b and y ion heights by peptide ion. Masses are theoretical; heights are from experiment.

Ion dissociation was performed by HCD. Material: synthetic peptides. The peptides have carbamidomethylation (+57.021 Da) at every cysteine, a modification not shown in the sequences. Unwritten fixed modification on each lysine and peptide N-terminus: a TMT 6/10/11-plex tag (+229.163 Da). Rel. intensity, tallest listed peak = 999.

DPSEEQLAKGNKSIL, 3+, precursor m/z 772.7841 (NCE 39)
- 345.1971=999 "b_1"
- 442.2499=50 "b_2"
- 529.2819=40 "b_3"
- 609.4027=50 "y_7^2"
- 644.9213=50 "y_8^2"
- 658.3245=160 "b_4"
- 689.4759=40 "y_4"
- 701.4633=40 "y_9^2"
- 728.9060=70 "b_9^2"
- 787.3671=110 "b_5"
- 814.4382=40 "b_11^2"
- 830.0139=50 "y_11^2"
- 860.5403=240 "y_6"
- 915.4257=140 "b_6"
- 986.5776=360 "y_14^2"
- 1028.5098=70 "b_7"
- 1099.5469=60 "b_8"
- 1217.7982=50 "y_7"
- 1288.8353=40 "y_8"

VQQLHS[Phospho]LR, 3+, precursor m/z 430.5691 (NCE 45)
- 175.1190=599 "y_1"
- 288.2030=230 "y_2"
- 296.6338=40 "y_4^2"
- 329.2386=999 "b_1"
- 457.2972=919 "b_2"
- 585.3558=310 "b_3"
- 698.4398=50 "b_4"

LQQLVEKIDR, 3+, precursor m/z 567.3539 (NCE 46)
- 175.1190=999 "y_1"
- 290.1459=80 "y_2"
- 343.2543=450 "b_1"
- 380.7476=50 "y_4^2"
- 403.2299=50 "y_3"
- 445.2689=30 "y_5^2"
- 471.3128=519 "b_2"
- 494.8031=10 "y_6^2"
- 551.3451=20 "y_7^2"
- 599.3714=490 "b_3"
- 615.3744=20 "y_8^2"
- 649.4158=30 "b_7^2"
- 679.4037=30 "y_9^2"
- 712.4555=210 "b_4"
- 760.4879=40 "y_4"
- 763.4713=30 "b_9^2"
- 811.5239=90 "b_5"
- 889.5305=50 "y_5"
- 940.5665=70 "b_6"
- 988.5989=60 "y_6"
- 1101.6830=40 "y_7"
- 1229.7415=20 "y_8"
- 1357.8000=10 "y_9"

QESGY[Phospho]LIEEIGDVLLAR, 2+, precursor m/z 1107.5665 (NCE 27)
- 175.1190=350 "y_1"
- 246.1561=180 "y_2"
- 358.2288=450 "b_1"
- 359.2401=210 "y_3"
- 472.3242=200 "y_4"
- 487.2714=549 "b_2"
- 571.3926=999 "y_5"
- 574.3034=260 "b_3"
- 631.3249=60 "b_4"
- 686.4196=80 "y_6"
- 743.4410=350 "y_7"
- 856.5251=330 "y_8"
- 874.3546=160 "b_5"
- 985.5677=250 "y_9"
- 987.4386=170 "b_6"
- 1100.5227=380 "b_7"
- 1114.6102=190 "y_10"
- 1227.6943=110 "y_11"
- 1229.5653=240 "b_8"
- 1340.7784=90 "y_12"
- 1358.6078=220 "b_9"
- 1640.8295=100 "y_14"
- 1643.7404=380 "b_12"
- 1727.8616=180 "y_15"
- 1742.8087=70 "b_13"
- 1855.8928=80 "b_14"
- 1856.9042=100 "y_16"
- 1968.9768=50 "b_15"

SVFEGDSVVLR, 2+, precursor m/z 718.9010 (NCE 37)
- 175.1190=889 "y_1"
- 287.1896=40 "y_5^2"
- 288.2030=90 "y_2"
- 317.2022=380 "b_1"
- 387.2714=70 "y_3"
- 416.2707=300 "b_2"
- 486.3398=50 "y_4"
- 563.3391=240 "b_3"
- 573.3719=999 "y_5"
- 688.3988=40 "y_6"
- 692.3817=310 "b_4"
- 745.4203=300 "y_7"
- 749.4031=90 "b_5"
- 864.4301=699 "b_6"
- 874.4629=140 "y_8"
- 951.4621=569 "b_7"
- 1021.5313=340 "y_9"
- 1050.5305=420 "b_8"
- 1120.5997=210 "y_10"
- 1149.5989=260 "b_9"
- 1262.6830=160 "b_10"

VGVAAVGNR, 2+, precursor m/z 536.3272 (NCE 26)
- 175.1190=519 "y_1"
- 329.2386=809 "b_1"
- 346.1833=110 "y_3"
- 386.2601=120 "b_2"
- 445.2518=60 "y_4"
- 485.3285=300 "b_3"
- 516.2889=120 "y_5"
- 556.3656=210 "b_4"
- 587.3260=280 "y_6"
- 627.4027=539 "b_5"
- 686.3944=80 "y_7"
- 726.4711=529 "b_6"
- 743.4158=999 "y_8"
- 783.4926=230 "b_7"
- 897.5355=420 "b_8"

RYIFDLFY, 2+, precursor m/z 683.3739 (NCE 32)
- 182.0812=50 "y_1"
- 329.1496=80 "y_2"
- 386.2713=10 "b_1"
- 405.2472=20 "b_4^2"
- 462.7607=999 "b_5^2"
- 519.3027=250 "b_6^2"
- 592.8369=240 "b_7^2"
- 662.4187=10 "b_3"
- 924.5141=160 "b_5"
- 1037.5981=110 "b_6"
- 1184.6665=30 "b_7"

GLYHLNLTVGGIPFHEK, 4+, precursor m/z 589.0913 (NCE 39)
- 287.1917=30 "b_1"
- 321.6923=599 "y_3^2"
- 350.7026=639 "b_4^2"
- 376.2757=370 "y_1"
- 395.2265=100 "y_4^2"
- 400.2757=210 "b_2"
- 407.2447=200 "b_5^2"
- 443.7528=490 "y_5^2"
- 464.2661=669 "b_6^2"
- 500.2949=20 "y_6^2"
- 505.3183=579 "y_2"
- 520.8082=230 "b_7^2"
- 528.8056=10 "y_7^2"
- 557.3163=130 "y_8^2"
- 563.3391=999 "b_3"
- 571.3320=150 "b_8^2"
- 606.8505=60 "y_9^2"
- 620.8662=30 "b_9^2"
- 642.3773=350 "y_3"
- 649.3770=130 "b_10^2"
- 657.3744=70 "y_10^2"
- 677.8876=250 "b_11^2"
- 700.3979=290 "b_4"
- 713.9164=30 "y_11^2"
- 734.4297=30 "b_12^2"
- 770.9379=20 "y_12^2"
- 789.4457=110 "y_4"
- 813.4821=60 "b_5"
- 827.4799=10 "y_13^2"
- 886.4984=519 "y_5"
- 927.5250=20 "b_6"
- 1040.6090=10 "b_7"
- 1113.6254=40 "y_8"
- 1212.6938=20 "y_9"
- 1313.7415=10 "y_10"
- 1354.7681=10 "b_11"

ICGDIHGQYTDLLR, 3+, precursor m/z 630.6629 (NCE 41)
- 175.1190=310 "y_1"
- 288.2030=40 "y_2"
- 343.2543=150 "b_1"
- 401.2871=200 "y_3"
- 463.2418=40 "b_6^2"
- 491.7525=30 "b_7^2"
- 503.2849=50 "b_2"
- 516.3140=50 "y_4"
- 551.7856=50 "y_9^2"
- 555.7818=20 "b_8^2"
- 560.3064=60 "b_3"
- 617.3617=60 "y_5"
- 675.3333=999 "b_4"
- 780.4250=90 "y_6"
- 788.4174=210 "b_5"
- 908.4836=50 "y_7"
- 925.4763=20 "b_6"
- 965.5051=300 "y_8"
- 1102.5640=70 "y_9"

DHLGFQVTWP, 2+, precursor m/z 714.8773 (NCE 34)
- 116.0706=80 "y_1"
- 302.1499=80 "y_2"
- 345.1971=60 "b_1"
- 400.2186=150 "b_5^2"
- 464.2479=999 "b_6^2"
- 482.2561=140 "b_2"
- 513.7822=270 "b_7^2"
- 564.3060=90 "b_8^2"
- 595.3401=130 "b_3"
- 652.3616=110 "b_4"
- 657.3456=20 "b_9^2"
- 799.4300=200 "b_5"
- 927.4886=180 "b_6"
- 1026.5570=90 "b_7"
- 1127.6046=60 "b_8"

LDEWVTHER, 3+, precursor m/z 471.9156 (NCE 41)
- 175.1190=400 "y_1"
- 221.1139=180 "y_3^2"
- 271.6377=60 "y_4^2"
- 304.1616=180 "y_2"
- 321.1719=10 "y_5^2"
- 343.2543=160 "b_1"
- 441.2205=230 "y_3"
- 458.2812=999 "b_2"
- 542.2681=629 "y_4"
- 587.3238=959 "b_3"
- 641.3365=200 "y_5"
- 773.4031=160 "b_4"
- 827.4158=20 "y_6"
- 872.4716=20 "b_5"

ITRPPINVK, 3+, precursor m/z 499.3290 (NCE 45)
- 300.7052=70 "b_3^2"
- 343.2543=906 "b_1"
- 349.2315=46 "b_4^2"
- 376.2757=999 "y_1"
- 397.7579=46 "b_5^2"
- 400.2656=116 "y_5^2"
- 444.3019=372 "b_2"
- 448.7920=325 "y_6^2"
- 454.3000=46 "b_6^2"
- 475.3441=465 "y_2"
- 511.3214=186 "b_7^2"
- 577.3664=93 "y_8^2"
- 589.3871=859 "y_3"
- 702.4711=209 "y_4"
- 799.5239=302 "y_5"
- 896.5767=395 "y_6"
- 1021.6356=70 "b_7"
- 1153.7255=23 "y_8"